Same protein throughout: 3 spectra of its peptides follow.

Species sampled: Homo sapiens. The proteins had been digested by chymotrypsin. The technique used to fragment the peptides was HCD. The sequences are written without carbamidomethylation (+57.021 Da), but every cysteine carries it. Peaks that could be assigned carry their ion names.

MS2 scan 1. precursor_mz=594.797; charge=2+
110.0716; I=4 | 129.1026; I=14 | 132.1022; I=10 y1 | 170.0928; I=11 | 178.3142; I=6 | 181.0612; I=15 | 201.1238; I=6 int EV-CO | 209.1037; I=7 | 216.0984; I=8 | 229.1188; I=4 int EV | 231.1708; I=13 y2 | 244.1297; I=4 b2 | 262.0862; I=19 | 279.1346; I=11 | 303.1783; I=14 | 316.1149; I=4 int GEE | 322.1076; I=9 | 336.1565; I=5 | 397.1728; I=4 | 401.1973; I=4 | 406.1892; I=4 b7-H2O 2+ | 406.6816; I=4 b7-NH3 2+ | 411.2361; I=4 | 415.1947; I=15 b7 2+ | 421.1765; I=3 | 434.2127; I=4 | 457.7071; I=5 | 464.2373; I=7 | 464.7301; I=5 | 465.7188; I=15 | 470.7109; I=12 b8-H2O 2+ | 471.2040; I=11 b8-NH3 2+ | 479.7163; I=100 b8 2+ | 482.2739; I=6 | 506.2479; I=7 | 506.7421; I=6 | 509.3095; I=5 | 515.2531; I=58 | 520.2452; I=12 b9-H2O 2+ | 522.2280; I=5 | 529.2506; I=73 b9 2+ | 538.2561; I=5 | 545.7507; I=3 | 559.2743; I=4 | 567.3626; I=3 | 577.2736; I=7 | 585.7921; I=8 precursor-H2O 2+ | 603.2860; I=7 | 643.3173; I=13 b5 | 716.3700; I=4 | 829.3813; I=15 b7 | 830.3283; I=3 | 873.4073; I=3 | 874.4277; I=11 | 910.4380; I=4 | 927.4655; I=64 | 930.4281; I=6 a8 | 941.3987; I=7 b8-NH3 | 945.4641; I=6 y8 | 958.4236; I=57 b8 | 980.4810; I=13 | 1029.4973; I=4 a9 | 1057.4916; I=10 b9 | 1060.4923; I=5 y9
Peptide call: KDRQDGEEVL
Estimated confidence: very high
Other contenders: none

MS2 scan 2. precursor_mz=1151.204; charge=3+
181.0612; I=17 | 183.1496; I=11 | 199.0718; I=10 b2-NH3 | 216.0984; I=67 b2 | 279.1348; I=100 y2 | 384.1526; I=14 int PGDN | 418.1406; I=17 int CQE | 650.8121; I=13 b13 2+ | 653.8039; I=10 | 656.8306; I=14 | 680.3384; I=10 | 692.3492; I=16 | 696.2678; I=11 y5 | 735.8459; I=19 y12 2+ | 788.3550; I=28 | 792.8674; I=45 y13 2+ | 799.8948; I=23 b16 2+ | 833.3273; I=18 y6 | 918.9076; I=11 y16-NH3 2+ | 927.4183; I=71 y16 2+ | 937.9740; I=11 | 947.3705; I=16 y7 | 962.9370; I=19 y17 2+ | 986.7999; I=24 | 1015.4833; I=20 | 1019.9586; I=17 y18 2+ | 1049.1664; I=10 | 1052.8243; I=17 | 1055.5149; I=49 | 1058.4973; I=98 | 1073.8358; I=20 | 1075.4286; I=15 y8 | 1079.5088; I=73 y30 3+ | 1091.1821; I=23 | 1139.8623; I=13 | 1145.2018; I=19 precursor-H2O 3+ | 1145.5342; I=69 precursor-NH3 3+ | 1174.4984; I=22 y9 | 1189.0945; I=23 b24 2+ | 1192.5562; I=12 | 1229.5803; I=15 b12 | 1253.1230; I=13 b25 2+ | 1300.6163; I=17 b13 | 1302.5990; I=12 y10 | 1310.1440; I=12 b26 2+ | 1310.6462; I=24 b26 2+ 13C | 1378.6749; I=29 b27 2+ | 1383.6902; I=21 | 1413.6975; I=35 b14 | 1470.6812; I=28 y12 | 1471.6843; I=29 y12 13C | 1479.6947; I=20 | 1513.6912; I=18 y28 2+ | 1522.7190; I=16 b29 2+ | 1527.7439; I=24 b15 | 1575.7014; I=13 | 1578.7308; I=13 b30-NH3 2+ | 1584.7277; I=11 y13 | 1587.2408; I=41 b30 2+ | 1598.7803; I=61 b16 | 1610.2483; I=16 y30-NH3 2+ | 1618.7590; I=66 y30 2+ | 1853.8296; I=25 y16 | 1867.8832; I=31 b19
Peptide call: SQPISEASRGSEAINAPGDNPAKVQNHCQEPY
Estimated confidence: very high
Other contenders: none

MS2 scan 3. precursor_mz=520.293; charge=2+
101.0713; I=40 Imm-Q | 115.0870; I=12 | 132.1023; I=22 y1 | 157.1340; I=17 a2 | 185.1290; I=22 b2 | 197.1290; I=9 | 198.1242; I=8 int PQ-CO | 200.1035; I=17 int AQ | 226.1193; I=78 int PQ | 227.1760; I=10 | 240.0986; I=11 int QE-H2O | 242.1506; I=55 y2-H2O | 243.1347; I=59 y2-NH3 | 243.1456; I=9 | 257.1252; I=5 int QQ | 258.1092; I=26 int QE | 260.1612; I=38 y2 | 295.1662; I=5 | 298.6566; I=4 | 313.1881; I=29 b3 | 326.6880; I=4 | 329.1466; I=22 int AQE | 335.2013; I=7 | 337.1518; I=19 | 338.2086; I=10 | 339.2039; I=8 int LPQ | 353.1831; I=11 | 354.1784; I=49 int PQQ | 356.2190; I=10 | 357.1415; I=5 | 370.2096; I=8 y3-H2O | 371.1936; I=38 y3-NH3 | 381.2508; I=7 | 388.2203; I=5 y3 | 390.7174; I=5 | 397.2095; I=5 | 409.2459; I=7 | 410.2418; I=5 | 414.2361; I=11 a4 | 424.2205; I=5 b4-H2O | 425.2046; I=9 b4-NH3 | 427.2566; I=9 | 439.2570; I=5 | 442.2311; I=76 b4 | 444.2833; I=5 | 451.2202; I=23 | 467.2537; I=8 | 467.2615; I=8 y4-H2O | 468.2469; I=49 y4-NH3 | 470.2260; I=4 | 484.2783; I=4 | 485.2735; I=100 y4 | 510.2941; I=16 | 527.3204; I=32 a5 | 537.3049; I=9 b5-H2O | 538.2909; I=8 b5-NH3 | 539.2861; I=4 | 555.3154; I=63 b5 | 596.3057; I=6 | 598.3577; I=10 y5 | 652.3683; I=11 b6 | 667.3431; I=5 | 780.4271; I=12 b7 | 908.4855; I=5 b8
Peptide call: LAQELPQQL
Estimated confidence: very high
Other contenders: none

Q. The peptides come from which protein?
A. Complement C1r subcomponent-like protein (C1RL, Q9NZP8).

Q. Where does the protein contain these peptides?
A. LAQELPQQL (44-52), SQPISEASRGSEAINAPGDNPAKVQNHCQEPY (168-199), KDRQDGEEVL (217-226).

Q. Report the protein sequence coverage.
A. 51 of 487 residues (10%).